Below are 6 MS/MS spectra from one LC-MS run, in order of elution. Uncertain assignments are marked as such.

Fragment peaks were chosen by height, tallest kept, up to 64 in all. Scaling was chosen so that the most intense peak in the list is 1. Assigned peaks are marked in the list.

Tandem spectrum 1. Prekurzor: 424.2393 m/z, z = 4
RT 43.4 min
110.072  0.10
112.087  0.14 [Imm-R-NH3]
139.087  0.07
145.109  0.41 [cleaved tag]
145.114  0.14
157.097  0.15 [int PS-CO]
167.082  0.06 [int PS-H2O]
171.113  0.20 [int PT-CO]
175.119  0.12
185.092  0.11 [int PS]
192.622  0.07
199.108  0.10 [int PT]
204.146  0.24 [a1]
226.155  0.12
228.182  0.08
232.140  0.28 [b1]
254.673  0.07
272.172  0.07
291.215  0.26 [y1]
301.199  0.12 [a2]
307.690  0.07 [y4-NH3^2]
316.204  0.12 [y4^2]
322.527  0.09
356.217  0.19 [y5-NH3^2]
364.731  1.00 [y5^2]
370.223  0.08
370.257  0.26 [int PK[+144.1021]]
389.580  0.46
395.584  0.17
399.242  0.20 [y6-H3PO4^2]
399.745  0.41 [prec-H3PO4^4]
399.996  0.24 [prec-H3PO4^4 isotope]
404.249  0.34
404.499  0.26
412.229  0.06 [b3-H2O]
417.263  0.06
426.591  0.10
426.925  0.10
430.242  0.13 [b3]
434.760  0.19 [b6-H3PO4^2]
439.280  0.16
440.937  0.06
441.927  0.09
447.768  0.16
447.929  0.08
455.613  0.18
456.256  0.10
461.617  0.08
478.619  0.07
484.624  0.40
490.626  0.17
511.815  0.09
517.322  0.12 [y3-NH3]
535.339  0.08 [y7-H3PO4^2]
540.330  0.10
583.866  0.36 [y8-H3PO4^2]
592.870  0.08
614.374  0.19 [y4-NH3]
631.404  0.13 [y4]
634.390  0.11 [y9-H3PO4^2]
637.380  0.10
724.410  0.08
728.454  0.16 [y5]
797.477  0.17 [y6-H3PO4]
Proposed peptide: [+144.1021]-SPTPK[+144.1021]S[+79.9663]PPSRK[+144.1021]
Confidence: secure

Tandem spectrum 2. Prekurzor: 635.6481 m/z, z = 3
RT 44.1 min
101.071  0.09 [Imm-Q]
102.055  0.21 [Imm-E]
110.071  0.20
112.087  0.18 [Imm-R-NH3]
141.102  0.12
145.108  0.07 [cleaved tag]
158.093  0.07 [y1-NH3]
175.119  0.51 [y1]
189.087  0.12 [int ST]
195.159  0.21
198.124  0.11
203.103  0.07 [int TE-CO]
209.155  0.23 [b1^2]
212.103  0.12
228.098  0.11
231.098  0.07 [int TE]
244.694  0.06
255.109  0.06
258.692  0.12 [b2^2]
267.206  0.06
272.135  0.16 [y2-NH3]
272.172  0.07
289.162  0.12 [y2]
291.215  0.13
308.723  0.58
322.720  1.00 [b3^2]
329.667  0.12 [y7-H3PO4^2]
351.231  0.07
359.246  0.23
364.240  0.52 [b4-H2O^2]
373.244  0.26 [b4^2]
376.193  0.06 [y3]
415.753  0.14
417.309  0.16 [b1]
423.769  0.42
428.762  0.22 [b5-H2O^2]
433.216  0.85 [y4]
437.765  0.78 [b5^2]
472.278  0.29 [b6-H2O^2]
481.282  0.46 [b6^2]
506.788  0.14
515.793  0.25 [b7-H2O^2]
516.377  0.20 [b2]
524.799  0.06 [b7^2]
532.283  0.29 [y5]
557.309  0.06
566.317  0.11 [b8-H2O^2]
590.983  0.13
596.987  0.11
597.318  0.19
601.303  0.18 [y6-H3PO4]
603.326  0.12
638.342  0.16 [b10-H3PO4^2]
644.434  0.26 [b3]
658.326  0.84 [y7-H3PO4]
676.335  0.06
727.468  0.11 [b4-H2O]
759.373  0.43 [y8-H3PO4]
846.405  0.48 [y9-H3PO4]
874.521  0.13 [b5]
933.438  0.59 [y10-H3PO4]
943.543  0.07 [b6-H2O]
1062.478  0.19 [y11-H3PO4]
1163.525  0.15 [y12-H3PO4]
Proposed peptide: [+144.1021]-K[+144.1021]VQTESSTGS[+79.9663]VGSNR
Confidence: probable
Other candidates: [+144.1021]-K[+144.1021]VQTESST[+79.9663]GSVGSNR [outside chance]
Localization is not certain.

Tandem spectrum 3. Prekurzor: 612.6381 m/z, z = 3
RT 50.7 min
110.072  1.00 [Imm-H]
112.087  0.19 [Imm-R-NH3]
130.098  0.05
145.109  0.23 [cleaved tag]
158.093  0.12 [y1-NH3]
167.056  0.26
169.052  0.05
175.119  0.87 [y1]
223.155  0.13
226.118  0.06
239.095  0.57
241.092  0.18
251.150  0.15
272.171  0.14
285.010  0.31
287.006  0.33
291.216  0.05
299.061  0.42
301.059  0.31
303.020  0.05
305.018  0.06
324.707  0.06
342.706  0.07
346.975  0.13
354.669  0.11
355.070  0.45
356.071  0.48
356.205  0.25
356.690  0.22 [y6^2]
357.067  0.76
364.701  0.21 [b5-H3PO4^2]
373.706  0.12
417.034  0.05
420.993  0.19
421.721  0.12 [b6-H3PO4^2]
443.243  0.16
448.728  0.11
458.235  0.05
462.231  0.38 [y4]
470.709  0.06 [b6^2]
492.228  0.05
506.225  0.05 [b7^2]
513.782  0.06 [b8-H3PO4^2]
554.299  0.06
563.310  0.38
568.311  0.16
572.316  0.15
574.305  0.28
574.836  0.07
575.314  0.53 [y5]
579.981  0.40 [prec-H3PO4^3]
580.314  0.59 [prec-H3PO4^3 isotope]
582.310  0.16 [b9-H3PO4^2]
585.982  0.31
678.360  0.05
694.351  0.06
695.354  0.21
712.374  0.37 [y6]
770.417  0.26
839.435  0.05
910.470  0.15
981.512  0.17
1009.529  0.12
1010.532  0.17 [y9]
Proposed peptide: [+144.1021]-RSRS[+79.9663]DNALHLASER
Confidence: uncertain
Other candidates: [+144.1021]-RS[+79.9663]RSDNALHLASER [outside chance]
Localization is not certain.

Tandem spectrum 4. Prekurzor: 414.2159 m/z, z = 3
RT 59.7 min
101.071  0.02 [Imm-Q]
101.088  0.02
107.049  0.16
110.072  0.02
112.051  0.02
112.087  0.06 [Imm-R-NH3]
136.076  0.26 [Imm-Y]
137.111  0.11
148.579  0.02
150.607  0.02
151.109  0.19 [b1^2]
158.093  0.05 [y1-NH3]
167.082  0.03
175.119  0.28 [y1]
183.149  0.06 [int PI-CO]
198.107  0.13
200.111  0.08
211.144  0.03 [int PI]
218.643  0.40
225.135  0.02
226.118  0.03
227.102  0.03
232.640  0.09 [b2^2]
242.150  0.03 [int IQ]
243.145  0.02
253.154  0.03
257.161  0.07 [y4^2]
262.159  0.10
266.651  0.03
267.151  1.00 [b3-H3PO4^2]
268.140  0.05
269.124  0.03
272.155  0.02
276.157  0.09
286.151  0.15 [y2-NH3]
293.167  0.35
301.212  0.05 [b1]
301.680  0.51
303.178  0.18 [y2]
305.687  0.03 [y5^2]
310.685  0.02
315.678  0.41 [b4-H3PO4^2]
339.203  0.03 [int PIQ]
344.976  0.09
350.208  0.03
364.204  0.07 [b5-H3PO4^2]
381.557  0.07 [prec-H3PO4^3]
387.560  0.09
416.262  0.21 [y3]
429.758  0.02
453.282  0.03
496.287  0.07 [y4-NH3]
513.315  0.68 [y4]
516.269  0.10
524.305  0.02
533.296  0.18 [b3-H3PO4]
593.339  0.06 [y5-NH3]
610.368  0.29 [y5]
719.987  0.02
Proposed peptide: [+144.1021]-RYS[+79.9663]PPIQR
Confidence: secure

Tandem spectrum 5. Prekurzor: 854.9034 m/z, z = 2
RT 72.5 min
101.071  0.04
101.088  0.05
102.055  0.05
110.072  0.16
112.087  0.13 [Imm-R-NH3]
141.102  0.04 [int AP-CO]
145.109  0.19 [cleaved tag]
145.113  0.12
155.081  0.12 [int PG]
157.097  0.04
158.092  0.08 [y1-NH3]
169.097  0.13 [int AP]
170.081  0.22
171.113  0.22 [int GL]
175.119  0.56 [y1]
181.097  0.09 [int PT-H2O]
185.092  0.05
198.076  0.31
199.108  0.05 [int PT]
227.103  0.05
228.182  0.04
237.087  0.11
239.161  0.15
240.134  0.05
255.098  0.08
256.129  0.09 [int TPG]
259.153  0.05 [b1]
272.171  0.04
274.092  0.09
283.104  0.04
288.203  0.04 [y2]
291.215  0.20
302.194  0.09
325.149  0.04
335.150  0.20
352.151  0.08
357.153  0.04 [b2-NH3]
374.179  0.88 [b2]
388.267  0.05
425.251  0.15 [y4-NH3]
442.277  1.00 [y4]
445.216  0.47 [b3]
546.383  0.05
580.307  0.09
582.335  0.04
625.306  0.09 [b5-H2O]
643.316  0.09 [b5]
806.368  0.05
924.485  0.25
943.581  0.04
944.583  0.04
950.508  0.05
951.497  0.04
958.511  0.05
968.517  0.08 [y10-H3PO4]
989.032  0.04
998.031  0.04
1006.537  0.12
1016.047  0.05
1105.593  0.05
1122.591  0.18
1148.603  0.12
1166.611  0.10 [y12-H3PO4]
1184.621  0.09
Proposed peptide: [+144.1021]-NDAPTPGTSTT[+79.9663]PGLR
Confidence: uncertain
Other candidates: [+144.1021]-NDAPTPGTS[+79.9663]TTPGLR [outside chance]; [+144.1021]-NDAPTPGT[+79.9663]STTPGLR [outside chance]; [+144.1021]-NDAPTPGTST[+79.9663]TPGLR [outside chance]
Localization is not certain.

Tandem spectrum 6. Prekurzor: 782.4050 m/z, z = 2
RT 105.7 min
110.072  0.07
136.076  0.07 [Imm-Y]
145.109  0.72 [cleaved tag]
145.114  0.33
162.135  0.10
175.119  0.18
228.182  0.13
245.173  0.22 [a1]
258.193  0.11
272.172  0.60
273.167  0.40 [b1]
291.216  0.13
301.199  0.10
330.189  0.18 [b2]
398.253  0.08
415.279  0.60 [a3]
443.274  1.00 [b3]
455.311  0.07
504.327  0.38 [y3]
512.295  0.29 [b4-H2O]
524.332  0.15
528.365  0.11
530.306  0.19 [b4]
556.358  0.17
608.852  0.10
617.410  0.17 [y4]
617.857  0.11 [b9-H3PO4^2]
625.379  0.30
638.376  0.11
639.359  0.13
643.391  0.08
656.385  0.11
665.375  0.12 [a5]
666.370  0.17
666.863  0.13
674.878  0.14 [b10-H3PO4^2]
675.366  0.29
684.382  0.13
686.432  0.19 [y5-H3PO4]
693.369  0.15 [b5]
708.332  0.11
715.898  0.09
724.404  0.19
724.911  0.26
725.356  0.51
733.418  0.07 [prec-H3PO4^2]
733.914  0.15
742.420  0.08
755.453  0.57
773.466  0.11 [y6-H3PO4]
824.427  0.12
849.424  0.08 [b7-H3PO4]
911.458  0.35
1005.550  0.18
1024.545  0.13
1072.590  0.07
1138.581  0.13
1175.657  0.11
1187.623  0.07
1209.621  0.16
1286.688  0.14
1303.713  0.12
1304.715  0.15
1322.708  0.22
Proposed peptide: [+144.1021]-QGLSYSS[+79.9663]LK[+144.1021]NV
Confidence: probable
Other candidates: [+144.1021]-QGLSYS[+79.9663]SLK[+144.1021]NV [outside chance]
Localization is not certain.

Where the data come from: Source species: Mus musculus. Experimental condition: material: primary astrocytes; extract: singly phosphorylated peptides; fraction: 2. The peptides come from proteins digested with trypsin. The instrument used was Q Exactive.